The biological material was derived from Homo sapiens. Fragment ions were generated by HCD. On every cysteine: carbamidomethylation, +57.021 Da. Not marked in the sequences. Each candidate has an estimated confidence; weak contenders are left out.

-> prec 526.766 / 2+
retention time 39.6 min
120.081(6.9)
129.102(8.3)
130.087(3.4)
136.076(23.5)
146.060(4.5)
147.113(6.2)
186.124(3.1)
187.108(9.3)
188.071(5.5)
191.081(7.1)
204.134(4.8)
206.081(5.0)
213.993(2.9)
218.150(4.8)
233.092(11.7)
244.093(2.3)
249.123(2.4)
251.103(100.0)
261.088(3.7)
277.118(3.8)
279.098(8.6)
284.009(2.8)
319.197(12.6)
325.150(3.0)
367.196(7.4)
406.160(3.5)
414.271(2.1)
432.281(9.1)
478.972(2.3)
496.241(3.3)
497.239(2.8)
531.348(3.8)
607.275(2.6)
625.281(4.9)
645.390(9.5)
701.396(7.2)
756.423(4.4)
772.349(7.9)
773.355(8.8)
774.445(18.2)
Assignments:
* 251.10 = a2
* 136.08 = imm Y
* 319.20 = y3
* 645.39 = y6
* 432.28 = y4
* 279.10 = b2
* 129.10 = y1-H2O
* 147.11 = y1
* 218.15 = y2
* 756.42 = y7-H2O
* 531.35 = y5
* 261.09 = b2-H2O
* 130.09 = y1-NH3
* 244.09 = int EN
* 414.27 = y4-H2O
Leading candidate: DYENVLTAK
Estimated probability: 99%
Mods: none
Formula: C46H73N11O17
Calculated monoisotopic mass: 1051.5186 Da
Bonds covered: 7 of 8
From protein: Lymphocyte transmembrane adapter 1 (LAX1, Q8IWV1)
Protein's organism: Homo sapiens
Stretches of unproven order: D1-Y2